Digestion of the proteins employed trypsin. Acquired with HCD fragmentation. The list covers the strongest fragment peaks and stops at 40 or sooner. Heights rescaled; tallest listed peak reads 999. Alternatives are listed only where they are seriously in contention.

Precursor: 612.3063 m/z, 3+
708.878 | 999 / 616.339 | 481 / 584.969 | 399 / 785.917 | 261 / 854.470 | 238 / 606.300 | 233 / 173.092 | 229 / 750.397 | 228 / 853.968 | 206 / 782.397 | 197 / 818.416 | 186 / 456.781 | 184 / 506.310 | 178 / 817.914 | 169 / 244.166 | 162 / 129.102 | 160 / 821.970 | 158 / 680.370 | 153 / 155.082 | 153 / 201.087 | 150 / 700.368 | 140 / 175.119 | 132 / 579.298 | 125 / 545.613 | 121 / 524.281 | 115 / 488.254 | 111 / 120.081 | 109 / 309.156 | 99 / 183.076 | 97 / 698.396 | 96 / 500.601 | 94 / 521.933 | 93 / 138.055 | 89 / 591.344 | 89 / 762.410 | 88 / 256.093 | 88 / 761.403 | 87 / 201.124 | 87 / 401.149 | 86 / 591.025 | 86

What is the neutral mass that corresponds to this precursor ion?
1833.897 Da; that is (m/z − 1.00728) times 3.

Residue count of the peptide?
Peptide length = 16 residues.

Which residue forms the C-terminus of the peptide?
Arginine, symbol R.

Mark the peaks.
ion	m/z
y(1) +R	175.119
y(4) +FAL	506.310
y(7)²⁺ +RHL	456.781
y(10)²⁺ +GFD	616.339
y(11)²⁺ +Q	680.370
y(12)²⁺ +G	708.878
y(13)²⁺ +M(+15.99)	782.397
y(13)³⁺	521.933
y(14)²⁺ +A	817.914
y(14)³⁺	545.613
b(2) +EA	201.087
y(12)-NH3²⁺	700.368
y(13)-CH4SO²⁺	750.397
y(14)-CH4SO²⁺	785.917
b(2)-H2O	183.076
b(4)-H2O	401.149
a(2)	173.092
parent-H2O³⁺	606.300
imm F	120.081
y(14)²⁺ 13C	818.416

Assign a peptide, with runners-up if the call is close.
EAAM(+15.99)GQGFDRHLFALR (confident)